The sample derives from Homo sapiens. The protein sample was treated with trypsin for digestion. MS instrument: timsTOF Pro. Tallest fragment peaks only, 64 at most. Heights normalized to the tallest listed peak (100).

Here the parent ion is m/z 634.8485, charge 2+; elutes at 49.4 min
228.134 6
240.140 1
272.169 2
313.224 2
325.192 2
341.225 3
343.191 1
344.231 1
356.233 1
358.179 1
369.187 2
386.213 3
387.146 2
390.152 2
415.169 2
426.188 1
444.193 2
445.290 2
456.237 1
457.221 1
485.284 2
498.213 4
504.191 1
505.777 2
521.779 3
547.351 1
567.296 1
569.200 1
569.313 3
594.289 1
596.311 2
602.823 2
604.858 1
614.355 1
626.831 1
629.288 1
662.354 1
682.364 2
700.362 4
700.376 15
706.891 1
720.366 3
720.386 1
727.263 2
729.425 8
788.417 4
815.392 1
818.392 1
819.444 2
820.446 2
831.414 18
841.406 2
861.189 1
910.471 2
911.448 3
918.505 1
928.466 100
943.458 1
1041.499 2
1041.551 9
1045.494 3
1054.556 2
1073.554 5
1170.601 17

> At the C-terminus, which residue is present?
R = arginine.

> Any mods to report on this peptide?
No, none.

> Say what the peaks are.
228.134,b2
272.169,y2
313.224,a3
341.225,b3
369.187,y3-NH3
386.213,y3
444.193,int PMSQ
485.284,y4
569.313,b5
596.311,y5-NH3
682.364,y6-H2O
700.376,y6
831.414,y7
910.471,y8-H2O
911.448,y8-NH3
928.466,y8
1041.551,y9

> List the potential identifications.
{"LNIPMSQVNPR": "high, 99%"}

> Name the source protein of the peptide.
Sodium/potassium-transporting ATPase subunit alpha-2 (ATP1A2, P50993), residues 645 to 655.